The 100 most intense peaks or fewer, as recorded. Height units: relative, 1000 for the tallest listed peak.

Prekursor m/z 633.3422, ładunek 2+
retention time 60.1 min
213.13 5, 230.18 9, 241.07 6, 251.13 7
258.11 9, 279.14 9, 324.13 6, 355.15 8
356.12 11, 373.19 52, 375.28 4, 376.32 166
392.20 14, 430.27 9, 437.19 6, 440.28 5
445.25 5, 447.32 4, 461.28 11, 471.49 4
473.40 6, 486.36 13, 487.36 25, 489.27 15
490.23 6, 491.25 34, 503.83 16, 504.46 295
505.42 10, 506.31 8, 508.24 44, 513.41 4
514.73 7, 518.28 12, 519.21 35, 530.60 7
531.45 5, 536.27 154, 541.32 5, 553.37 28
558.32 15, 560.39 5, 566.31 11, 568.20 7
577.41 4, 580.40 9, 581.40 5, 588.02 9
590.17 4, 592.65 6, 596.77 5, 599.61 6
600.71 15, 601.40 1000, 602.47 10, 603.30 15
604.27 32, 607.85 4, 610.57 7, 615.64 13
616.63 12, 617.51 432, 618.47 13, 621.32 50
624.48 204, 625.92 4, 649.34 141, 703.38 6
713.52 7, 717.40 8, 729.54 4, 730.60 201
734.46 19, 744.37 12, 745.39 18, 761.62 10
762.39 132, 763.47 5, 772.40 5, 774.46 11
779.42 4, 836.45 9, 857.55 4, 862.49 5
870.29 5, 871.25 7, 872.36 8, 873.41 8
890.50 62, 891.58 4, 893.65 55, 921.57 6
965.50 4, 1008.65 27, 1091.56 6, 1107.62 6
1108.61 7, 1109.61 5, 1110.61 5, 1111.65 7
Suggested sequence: C[+57.0215]PDYIIQK[+229.1629] - very high
Formula: C54[13C]4H93N12[15N]O16S | Theoretical neutral mass: 1264.6688 Da | Precursor mass error: +0.8 ppm | Share of listed intensity explained: 56% | Cleavages seen: 7 of 7 | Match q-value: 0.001 | Protein's organism: Homo sapiens | Measured neutral mass: 1264.670 Da | Residues the ladder does not order: none
Explained peaks:
y3+ 617.51
y2+ 504.46
prec-H2O++ 624.48
y4+ 730.60
y1+ 376.32
b4+ 536.27
b5+ 649.34
b6+ 762.39
b7+ 890.50
y5+ 893.65
b3+ 373.19
a5+ 621.32
a4+ 508.24
b4-NH3+ 519.21
y7++ 553.37
y6+ 1008.65
y2-NH3+ 487.36
y3+ M+1 618.47
y2+ M+1 505.42
b6+ M+1 763.47
b7+ M+1 891.58

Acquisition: The sample was taken from Homo sapiens. The sample: run type: fraction series; strain: Jurkat; material: cells; health: T-cell acute lymphoblastic leukemia cell line; time: 4 hours; tmt channels: vehicle (DMSO) x3, ALV1 1 µM, ALV2 1 µM; fraction: 19. The peptides result from digestion with trypsin. MS instrument: Orbitrap Fusion Lumos | fragmentation: CID. Fragment m/z values are accurate only to about 0.5.